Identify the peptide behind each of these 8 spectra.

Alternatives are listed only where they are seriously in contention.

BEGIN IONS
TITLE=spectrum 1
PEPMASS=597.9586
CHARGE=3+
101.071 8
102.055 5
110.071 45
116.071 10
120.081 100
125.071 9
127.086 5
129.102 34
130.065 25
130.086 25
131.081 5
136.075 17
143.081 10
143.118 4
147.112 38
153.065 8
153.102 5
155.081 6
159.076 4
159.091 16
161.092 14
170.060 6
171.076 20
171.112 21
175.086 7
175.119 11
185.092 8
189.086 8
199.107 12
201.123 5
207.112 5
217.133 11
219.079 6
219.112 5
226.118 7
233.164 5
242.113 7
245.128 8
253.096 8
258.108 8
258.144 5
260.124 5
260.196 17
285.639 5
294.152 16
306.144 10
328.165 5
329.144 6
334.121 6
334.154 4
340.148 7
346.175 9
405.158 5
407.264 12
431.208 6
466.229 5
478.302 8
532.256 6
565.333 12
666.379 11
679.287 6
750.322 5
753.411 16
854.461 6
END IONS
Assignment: TPFWM(+15.99)ASTTSTSAFLK 99%
Interpreted peaks: 120.081 [immonium F], 129.102 [y1-H2O], 130.086 [y1-NH3], 131.081 [AS-CO internal], 147.112 [y1], 159.076 [AS internal], 159.091 [immonium W], 161.092 [ST-CO internal], 171.076 [ST-H2O internal], 171.112 [a2], 189.086 [ST internal], 199.107 [b2], 217.133 [PF-CO internal], 219.079 [M(+15.99)A internal], 219.112 [AF internal], 242.113 [AST-H2O internal], 245.128 [PF internal], 260.124 [AST internal], 260.196 [y2], 306.144 [SAF internal], 328.165 [b3-H2O], 334.121 [WM(+15.99) internal], 334.154 [FW internal], 346.175 [b3], 405.158 [WM(+15.99)A internal], 407.264 [y3], 431.208 [PFW internal], 478.302 [y4], 532.256 [b4], 565.333 [y5], 666.379 [y6], 679.287 [b5], 750.322 [b6], 753.411 [y7], 854.461 [y8]

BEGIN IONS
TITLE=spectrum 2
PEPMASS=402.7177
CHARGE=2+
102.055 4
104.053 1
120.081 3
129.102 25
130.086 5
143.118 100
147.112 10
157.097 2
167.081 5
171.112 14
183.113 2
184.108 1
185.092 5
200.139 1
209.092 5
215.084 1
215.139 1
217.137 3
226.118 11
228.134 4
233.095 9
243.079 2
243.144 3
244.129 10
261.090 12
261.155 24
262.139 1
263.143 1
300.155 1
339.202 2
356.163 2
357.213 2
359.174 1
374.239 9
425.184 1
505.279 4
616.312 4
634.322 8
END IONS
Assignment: GIEMLNK 99%
Interpreted peaks: 102.055 [immonium E], 104.053 [immonium M], 129.102 [y1-H2O], 130.086 [y1-NH3], 143.118 [a2], 147.112 [y1], 171.112 [b2], 200.139 [LN-CO internal], 228.134 [LN internal], 233.095 [EM-CO internal], 243.079 [EM-H2O internal], 243.144 [y2-H2O], 244.129 [y2-NH3], 261.090 [EM internal], 261.155 [y2], 300.155 [b3], 357.213 [y3-NH3], 359.174 [MLN internal], 374.239 [y3], 505.279 [y4], 616.312 [y5-H2O], 634.322 [y5]

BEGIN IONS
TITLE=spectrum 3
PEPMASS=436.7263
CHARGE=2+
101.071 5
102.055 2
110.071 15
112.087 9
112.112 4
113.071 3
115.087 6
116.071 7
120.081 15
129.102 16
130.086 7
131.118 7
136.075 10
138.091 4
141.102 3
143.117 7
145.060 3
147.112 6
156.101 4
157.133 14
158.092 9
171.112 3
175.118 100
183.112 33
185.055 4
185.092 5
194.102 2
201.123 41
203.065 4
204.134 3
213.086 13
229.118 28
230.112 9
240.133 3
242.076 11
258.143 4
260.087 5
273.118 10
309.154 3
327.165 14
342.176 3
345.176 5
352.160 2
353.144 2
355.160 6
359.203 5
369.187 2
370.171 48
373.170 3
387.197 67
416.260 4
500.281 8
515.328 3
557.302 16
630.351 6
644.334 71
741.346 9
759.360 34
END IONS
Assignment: LDSGIPDR 99%
Interpreted peaks: 112.087 [immonium R-NH3], 143.117 [GI-CO internal], 145.060 [SG internal], 158.092 [y1-NH3], 171.112 [GI internal], 175.118 [y1], 185.055 [DS-H2O internal], 185.092 [PD-CO internal], 201.123 [a2], 203.065 [DS internal], 213.086 [PD internal], 229.118 [b2], 240.133 [SGI-H2O internal], 242.076 [DSG-H2O internal], 258.143 [SGI internal], 260.087 [DSG internal], 273.118 [y2-NH3], 345.176 [a4], 355.160 [b4-H2O], 369.187 [y3-H2O], 370.171 [y3-NH3], 373.170 [b4], 387.197 [y3], 500.281 [y4], 557.302 [y5], 644.334 [y6], 741.346 [y7-H2O], 759.360 [y7]

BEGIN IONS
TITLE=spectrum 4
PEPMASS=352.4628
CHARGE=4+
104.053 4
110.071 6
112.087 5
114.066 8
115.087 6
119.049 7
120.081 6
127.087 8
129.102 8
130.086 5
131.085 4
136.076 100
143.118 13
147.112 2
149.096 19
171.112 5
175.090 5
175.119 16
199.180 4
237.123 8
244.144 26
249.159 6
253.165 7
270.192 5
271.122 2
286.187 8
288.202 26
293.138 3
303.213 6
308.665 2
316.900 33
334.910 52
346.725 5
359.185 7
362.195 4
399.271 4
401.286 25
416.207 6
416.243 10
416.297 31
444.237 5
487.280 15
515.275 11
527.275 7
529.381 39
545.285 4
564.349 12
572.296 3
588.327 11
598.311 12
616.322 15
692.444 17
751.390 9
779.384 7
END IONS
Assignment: VAMRGVTYLLRK 90%; else VAMRGTVYLLRK 10%
These differ by one swap of neighbours.
Interpreted peaks for the leading candidate: 104.053 [immonium M], 112.087 [immonium R-NH3], 129.102 [y1-H2O], 130.086 [y1-NH3], 136.076 [immonium Y], 143.118 [a2], 147.112 [y1], 171.112 [b2], 286.187 [y2-NH3], 303.213 [y2], 346.725 [y5++], 359.185 [AMR internal], 399.271 [y3-NH3], 416.207 [AMRG internal], 416.297 [y3], 444.237 [MRGV internal], 487.280 [a5], 515.275 [b5], 529.381 [y4], 692.444 [y5]

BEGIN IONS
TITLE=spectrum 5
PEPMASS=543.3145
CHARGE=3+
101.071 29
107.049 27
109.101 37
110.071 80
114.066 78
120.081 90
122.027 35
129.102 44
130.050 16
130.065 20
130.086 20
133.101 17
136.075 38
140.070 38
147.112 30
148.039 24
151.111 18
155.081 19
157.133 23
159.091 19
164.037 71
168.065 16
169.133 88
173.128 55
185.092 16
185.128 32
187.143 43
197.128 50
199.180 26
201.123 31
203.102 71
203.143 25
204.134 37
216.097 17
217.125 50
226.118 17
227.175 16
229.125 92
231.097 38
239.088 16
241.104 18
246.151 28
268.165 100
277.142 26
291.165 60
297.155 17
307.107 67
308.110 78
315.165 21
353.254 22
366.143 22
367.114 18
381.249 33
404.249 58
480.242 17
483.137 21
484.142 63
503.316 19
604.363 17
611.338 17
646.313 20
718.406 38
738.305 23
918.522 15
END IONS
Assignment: TEPVALVSLNTVLSGK 99%
Interpreted peaks: 129.102 [y1-H2O], 130.086 [y1-NH3], 147.112 [y1], 203.102 [a2], 204.134 [y2], 231.097 [b2], 291.165 [y3], 404.249 [y4], 480.242 [b5-H2O], 503.316 [y5], 604.363 [y6], 611.338 [b6], 718.406 [y7], 918.522 [y9]

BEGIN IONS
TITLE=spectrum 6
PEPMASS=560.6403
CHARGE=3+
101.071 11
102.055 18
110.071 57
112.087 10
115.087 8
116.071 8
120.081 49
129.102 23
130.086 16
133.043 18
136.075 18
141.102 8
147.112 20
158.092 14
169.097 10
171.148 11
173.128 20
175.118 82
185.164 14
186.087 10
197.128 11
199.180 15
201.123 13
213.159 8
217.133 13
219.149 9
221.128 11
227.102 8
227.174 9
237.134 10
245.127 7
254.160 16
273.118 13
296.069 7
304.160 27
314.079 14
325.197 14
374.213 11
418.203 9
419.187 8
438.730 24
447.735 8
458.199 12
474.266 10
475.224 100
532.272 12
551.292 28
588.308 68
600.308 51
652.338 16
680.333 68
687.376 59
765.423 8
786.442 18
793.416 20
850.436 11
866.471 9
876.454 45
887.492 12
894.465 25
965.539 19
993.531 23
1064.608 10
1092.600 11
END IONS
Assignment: RPAPEELTVVLGQDR 99%
Interpreted peaks: 101.071 [immonium Q], 102.055 [immonium E], 112.087 [immonium R-NH3], 141.102 [PA-CO internal], 158.092 [y1-NH3], 169.097 [PA internal], 173.128 [TV-CO internal], 175.118 [y1], 185.164 [VL-CO internal], 186.087 [GQ internal], 201.123 [TV internal], 213.159 [VL internal], 227.102 [PE internal], 237.134 [b2-NH3], 254.160 [b2], 273.118 [y2-NH3], 325.197 [b3], 418.203 [y3], 438.730 [b8-H2O++], 447.735 [b8++], 458.199 [y4-NH3], 475.224 [y4], 551.292 [b5], 588.308 [y5], 652.338 [a6], 680.333 [b6], 687.376 [y6], 765.423 [a7], 786.442 [y7], 793.416 [b7], 866.471 [a8], 876.454 [b8-H2O], 887.492 [y8], 894.465 [b8], 965.539 [a9], 993.531 [b9], 1064.608 [a10], 1092.600 [b10]

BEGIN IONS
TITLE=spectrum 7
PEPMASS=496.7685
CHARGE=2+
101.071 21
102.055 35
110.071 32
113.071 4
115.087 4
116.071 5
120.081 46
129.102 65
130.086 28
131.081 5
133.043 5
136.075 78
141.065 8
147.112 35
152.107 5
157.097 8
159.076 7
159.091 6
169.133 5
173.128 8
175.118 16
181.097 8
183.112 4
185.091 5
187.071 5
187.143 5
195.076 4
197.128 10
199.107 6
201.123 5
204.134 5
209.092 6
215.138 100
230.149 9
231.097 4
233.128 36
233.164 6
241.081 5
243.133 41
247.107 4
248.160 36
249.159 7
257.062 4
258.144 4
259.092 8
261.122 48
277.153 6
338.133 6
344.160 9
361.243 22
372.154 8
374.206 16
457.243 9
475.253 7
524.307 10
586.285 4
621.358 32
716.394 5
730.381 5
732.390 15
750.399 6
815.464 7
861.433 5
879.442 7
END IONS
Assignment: LEEPYLTK 99%
Interpreted peaks: 102.055 [immonium E], 129.102 [y1-H2O], 130.086 [y1-NH3], 136.075 [immonium Y], 147.112 [y1], 215.138 [a2], 230.149 [y2-H2O], 231.097 [EE-CO internal], 233.128 [PY-CO internal], 241.081 [EE-H2O internal], 243.133 [b2], 248.160 [y2], 249.159 [YL-CO internal], 259.092 [EE internal], 261.122 [PY internal], 277.153 [YL internal], 361.243 [y3], 374.206 [PYL internal], 475.253 [PYLT internal], 524.307 [y4], 621.358 [y5], 732.390 [y6-H2O], 750.399 [y6], 861.433 [y7-H2O], 879.442 [y7]

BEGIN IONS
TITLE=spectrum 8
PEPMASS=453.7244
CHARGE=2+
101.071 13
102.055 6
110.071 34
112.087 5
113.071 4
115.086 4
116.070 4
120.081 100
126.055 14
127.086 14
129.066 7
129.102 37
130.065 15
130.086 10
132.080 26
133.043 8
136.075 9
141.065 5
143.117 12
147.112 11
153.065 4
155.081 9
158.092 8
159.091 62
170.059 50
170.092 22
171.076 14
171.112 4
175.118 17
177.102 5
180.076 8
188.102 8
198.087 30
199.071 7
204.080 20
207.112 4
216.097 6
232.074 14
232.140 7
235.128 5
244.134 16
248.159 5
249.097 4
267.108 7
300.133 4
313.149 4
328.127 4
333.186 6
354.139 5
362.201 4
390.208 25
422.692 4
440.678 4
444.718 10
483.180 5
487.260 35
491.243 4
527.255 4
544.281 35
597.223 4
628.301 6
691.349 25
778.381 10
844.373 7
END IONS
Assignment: QSFGPGTGR 99%
Interpreted peaks: 101.071 [a1], 112.087 [immonium R-NH3], 120.081 [immonium F], 127.086 [GP-CO internal], 155.081 [GP internal], 158.092 [y1-NH3], 175.118 [y1], 188.102 [a2], 198.087 [b2-H2O], 199.071 [b2-NH3], 216.097 [b2], 232.140 [y2], 235.128 [y5-H2O++], 244.134 [y5++], 313.149 [GPGT internal], 333.186 [y3], 390.208 [y4], 444.718 [precursor-H2O++], 487.260 [y5], 527.255 [y6-NH3], 544.281 [y6], 691.349 [y7], 778.381 [y8]

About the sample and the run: The sample material stems from Rattus norvegicus. enzyme=trypsin.